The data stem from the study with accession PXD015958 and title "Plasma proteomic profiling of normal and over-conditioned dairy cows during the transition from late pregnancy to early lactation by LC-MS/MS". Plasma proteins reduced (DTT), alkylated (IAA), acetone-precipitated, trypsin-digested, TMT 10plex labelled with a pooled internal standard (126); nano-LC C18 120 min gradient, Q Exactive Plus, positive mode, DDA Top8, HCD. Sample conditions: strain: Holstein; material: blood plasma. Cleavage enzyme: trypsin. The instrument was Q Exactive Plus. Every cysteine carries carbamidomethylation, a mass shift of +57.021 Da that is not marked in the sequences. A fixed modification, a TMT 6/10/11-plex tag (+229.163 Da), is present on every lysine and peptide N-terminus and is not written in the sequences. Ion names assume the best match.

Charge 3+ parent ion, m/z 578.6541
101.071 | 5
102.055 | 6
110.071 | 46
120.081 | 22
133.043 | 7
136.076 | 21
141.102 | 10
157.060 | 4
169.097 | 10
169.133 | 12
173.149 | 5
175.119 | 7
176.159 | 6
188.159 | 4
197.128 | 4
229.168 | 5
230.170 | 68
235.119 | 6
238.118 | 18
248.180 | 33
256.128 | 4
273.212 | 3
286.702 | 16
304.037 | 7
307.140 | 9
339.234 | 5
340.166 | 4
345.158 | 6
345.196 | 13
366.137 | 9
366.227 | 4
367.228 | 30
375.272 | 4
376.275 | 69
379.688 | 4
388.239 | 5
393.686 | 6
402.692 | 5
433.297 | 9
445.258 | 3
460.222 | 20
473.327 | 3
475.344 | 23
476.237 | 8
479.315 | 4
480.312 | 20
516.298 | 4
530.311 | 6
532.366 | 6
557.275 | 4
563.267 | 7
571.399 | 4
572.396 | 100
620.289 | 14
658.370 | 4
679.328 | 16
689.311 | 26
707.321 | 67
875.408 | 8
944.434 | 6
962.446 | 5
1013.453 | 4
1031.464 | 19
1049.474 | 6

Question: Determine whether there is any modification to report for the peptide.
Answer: No modification to report.

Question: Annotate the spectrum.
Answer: y1 +K = 376.28, y2 +V = 475.34, y3 +P = 572.40, y3 2+ = 286.70, b1 +D = 345.20, b2 +M = 476.24, b3 +S = 563.27, b4 +G = 620.29, b5 +S = 707.32, b7 +PA = 875.41, b8 +S = 962.45, b9 +S = 1049.47, b5-H2O = 689.31, b8-H2O = 944.43, b9-H2O = 1031.46, a5 = 679.33, int PA-CO = 141.10, int PA = 169.10, int PV-CO = 169.13, int PV = 197.13, int SPA-H2O = 238.12, int SPA = 256.13, tag ion = 230.17

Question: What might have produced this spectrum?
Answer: {"DMSGSPASSIPVK": 0.99}

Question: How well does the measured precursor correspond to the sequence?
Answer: Calculated m/z 578.6551 implies an error of -1.8 ppm.

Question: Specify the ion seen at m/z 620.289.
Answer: That's b4 at m/z 620.289, in other words the first 4 residues (DMSG), charge 1+.

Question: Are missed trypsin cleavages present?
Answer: Missed sites: 0.